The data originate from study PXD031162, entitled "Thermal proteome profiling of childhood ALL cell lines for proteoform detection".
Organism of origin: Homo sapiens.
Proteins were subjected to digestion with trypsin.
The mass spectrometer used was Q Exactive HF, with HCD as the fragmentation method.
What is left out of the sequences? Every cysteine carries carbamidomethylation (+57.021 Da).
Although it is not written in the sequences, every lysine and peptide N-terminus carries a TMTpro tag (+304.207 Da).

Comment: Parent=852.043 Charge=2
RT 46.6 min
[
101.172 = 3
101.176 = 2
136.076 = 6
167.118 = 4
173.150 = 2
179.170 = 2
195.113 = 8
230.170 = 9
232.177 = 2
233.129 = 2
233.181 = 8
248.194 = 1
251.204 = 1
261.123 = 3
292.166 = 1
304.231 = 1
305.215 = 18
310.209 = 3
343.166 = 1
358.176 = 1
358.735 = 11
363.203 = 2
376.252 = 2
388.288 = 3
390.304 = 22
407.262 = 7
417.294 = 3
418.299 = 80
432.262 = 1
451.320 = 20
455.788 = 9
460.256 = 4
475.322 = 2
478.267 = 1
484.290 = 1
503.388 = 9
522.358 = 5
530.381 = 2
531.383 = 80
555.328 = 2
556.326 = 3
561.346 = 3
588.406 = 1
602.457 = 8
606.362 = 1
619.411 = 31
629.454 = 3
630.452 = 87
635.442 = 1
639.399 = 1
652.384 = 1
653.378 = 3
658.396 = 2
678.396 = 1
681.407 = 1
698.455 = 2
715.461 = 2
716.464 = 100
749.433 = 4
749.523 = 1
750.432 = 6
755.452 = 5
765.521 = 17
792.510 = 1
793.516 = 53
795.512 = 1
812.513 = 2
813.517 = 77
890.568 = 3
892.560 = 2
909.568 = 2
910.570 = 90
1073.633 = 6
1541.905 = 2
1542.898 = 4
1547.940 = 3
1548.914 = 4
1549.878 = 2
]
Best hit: LIVYPPPPAK
Reliability: high
Modified residues: only the fixed ones
Chemical formula: C71[13C]14H137N13[15N]4O18
Theoretical neutral mass: 1702.0679 Da
Explained intensity: 86%
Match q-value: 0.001
Observed mass: 1702.071 Da
Residues the ladder does not order: none
Annotation: 716.464 (y4) | 910.570 (y6) | 630.452 (b3) | 418.299 (b1) | 531.383 (b2) | 813.517 (y5) | 793.516 (b4) | 619.411 (y3) | 390.304 (a1) | 451.320 (y1) | 305.215 (whole tag) | 765.521 (a4) | 503.388 (a2) | 455.788 (y6(2+)) | 602.457 (a3) | 195.113 (PP internal) | 407.262 (y5(2+)) | 136.076 (imm. Y) | 1073.633 (y7) | 522.358 (y2) | 460.256 (PPPPA internal) | 167.118 (PP-CO internal) | 890.568 (b5) | 261.123 (YP internal) | 233.129 (YP-CO internal) | 363.203 (PPPA internal) | 698.455 (y4-H2O) | 358.176 (YPP internal) | 292.166 (PPP internal)